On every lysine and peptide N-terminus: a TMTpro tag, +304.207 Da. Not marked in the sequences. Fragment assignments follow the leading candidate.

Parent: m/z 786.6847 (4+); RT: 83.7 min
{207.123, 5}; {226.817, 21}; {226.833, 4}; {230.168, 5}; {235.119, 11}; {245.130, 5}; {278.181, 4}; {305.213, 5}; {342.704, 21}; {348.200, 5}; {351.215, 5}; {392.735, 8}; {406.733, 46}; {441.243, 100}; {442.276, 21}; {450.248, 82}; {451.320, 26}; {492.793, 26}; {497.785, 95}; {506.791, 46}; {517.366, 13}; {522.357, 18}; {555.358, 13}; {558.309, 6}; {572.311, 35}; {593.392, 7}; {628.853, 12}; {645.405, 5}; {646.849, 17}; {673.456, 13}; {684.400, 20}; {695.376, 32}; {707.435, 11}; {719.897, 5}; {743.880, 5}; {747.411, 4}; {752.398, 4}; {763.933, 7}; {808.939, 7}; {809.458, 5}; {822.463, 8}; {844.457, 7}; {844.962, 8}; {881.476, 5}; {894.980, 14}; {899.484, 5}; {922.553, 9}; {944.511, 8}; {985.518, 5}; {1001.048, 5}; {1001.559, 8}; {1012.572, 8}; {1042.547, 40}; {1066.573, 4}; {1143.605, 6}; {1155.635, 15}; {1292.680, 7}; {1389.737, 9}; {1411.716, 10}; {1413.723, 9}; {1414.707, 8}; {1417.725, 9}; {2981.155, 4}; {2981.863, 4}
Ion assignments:
ion	m/z
y1 +K	451.320
y2 +A	522.357
y3 +A	593.392
y4 +N	707.435
y5 +D	822.463
y6 +Y	985.518
y7 +G	1042.547
y8 +I	1155.635
y9 +H	1292.680
y9^2	646.849
y10 +P	1389.737
y10^2	695.376
y11^2 +N	752.398
y12^2 +L	808.939
y13^2 +A	844.457
y14^2 +T	894.980
y15^2 +V	944.511
y16^2 +L	1001.048
y17^2 +M	1066.573
b1 +H	442.276
b2 +L	555.358
b2^2	278.181
b3 +E	684.400
b3^2	342.704
b4^2 +Q	406.733
b5 +S	899.484
b5^2	450.248
b6 +L	1012.572
b6^2	506.791
b7 +M	1143.605
b7^2	572.311
b8^2 +L	628.853
y11-17^2	743.880
b5-18	881.476
b5-18^2	441.243
b6-18^2	497.785
internal-PH-28	207.123
internal-PH	235.119
internal-LM	245.130
internal-PHI	348.200
intact tag	305.213
y13^2 M+1	844.962
Top hit: HLEQSLMLVTALNPHIGYDNAAK (confidence 99%)
Formula: C128[13C]14H229N33[15N]4O40S | Monoisotopic mass: 3142.7094 Da | Precursor mass error: +0.1 ppm | Matched intensity: 81% | Bonds covered: 22 of 22 | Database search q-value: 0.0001 | From protein: Fumarate hydratase class II (fumC, Q6MNE0) | Residues whose order the peaks leave open: none

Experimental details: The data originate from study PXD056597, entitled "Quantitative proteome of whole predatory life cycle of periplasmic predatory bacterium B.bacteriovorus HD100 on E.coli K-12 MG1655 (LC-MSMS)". Source species: Bdellovibrio bacteriovorus HD100. Cleaved with trypsin. Acquisition was done on Orbitrap Fusion Lumos.